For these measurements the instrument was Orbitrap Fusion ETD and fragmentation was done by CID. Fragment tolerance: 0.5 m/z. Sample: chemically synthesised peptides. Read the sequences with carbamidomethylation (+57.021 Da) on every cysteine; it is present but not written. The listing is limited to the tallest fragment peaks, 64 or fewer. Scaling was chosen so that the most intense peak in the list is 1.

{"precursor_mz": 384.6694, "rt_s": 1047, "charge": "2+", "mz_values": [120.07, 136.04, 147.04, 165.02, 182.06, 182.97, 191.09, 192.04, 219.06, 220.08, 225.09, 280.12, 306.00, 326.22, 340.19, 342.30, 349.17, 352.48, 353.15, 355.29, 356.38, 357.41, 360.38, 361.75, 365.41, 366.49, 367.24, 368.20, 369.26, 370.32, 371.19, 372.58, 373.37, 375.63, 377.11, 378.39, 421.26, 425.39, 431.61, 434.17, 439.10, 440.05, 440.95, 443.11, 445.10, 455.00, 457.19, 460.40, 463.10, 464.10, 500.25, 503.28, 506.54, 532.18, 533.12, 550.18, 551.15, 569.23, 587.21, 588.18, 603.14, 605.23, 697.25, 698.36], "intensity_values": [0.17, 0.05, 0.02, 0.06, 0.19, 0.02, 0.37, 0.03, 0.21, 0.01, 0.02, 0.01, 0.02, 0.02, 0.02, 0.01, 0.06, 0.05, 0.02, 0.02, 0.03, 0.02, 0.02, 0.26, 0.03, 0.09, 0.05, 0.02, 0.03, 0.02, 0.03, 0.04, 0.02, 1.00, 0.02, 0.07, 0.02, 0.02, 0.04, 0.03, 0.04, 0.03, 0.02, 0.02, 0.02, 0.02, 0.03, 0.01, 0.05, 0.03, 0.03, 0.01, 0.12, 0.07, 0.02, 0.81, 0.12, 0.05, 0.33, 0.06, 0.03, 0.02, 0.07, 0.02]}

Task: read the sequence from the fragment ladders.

The precursor appears at m/z 384.6694 with charge 2+; its neutral mass is 767.324 Da.

y ions in order from the C-terminus, measured from water plus a proton (19.018):
y1 182.06: +163.04 = Y
y 463.10: +281.04 = a stretch of undetermined residues
y 550.18: +87.08 = S
y 697.25: +147.07 = F
From the final y ion to the full peptide (MH+): 71.08 = A

b ions in order from the N-terminus, measured from a proton (1.007):
b2 219.06: +218.05 = a gap, perhaps A + F, or A + M(+15.99), or M + S
b4 443.11: +224.05 = a gap, perhaps H + S
b5 500.25: +57.14 = G
b6 587.21: +86.96 = S
Taking water and the last b ion from MH+ leaves 163.11 = Y

b 443.11 plus y 463.10 differs from the neutral mass plus two protons by 136.87 = H

The sequence assigned to this spectrum is AFSHGSY, and its computed mass is 767.324 Da.

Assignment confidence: 0.99
Interpreted peaks: 120.07 (F immonium), 136.04 (Y immonium), 182.06 (y1), 191.09 (a2), 219.06 (b2), 375.63 (parent-18^2), 443.11 (b4), 445.10 (y4-18), 463.10 (y4), 500.25 (b5), 532.18 (y5-18), 533.12 (y5-18 M+1), 550.18 (y5), 551.15 (y5 M+1), 569.23 (b6-18), 587.21 (b6), 588.18 (b6 M+1), 697.25 (y6), 698.36 (y6 M+1)